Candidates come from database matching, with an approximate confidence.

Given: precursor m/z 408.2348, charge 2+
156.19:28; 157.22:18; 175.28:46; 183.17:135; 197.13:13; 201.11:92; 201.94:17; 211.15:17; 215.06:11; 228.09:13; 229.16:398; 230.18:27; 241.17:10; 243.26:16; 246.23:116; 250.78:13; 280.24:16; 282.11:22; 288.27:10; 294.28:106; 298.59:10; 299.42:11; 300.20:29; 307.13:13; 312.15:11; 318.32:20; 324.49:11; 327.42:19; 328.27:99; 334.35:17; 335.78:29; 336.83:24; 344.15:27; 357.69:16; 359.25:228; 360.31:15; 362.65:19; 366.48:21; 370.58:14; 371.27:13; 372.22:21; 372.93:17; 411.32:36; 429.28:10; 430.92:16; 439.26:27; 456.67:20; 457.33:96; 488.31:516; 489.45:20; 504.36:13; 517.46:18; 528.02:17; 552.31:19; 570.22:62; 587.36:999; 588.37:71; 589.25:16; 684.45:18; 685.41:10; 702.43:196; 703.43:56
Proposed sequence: IDVEIAR (near certain)
Modified residues: none
Assigned peaks:
| m/z | ion |
|---|---|
| 175.28 | y1+ |
| 201.11 | a2+ |
| 229.16 | b2+ |
| 246.23 | y2+ |
| 294.28 | y5++ |
| 300.20 | a3+ |
| 328.27 | b3+ |
| 359.25 | y3+ |
| 360.31 | y3+ iso1 |
| 439.26 | b4-H2O+ |
| 457.33 | b4+ |
| 488.31 | y4+ |
| 489.45 | y4+ iso1 |
| 587.36 | y5+ |
| 588.37 | y5+ iso1 |
| 702.43 | y6+ |
| 703.43 | y6+ iso1 |

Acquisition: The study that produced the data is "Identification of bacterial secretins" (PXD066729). Digestion protease: trypsin. Recorded with CID fragmentation (instrument: LTQ Orbitrap Elite). Fragment masses are of low resolution, good to about 0.5 m/z.